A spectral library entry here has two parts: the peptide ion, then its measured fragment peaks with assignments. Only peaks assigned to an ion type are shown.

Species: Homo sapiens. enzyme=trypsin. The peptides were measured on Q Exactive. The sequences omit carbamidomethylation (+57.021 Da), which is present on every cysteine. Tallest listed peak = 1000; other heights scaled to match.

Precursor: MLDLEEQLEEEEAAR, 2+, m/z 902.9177
201.12,"20" = int. LD-CO
217.14,"40" = a2
229.12,"16" = int. LD
259.09,"11" = int. EE
317.19,"18" = y3
358.16,"18" = int. DLE
360.16,"180" = b3
446.23,"20" = y4
575.28,"64" = y5
704.32,"172" = y6
833.36,"319" = y7
946.45,"552" = y8
1056.48,"196" = y9-H2O
1074.51,"304" = y9
1203.55,"828" = y10
1332.59,"1000" = y11
1560.71,"597" = y13
Conf.: confident, 99%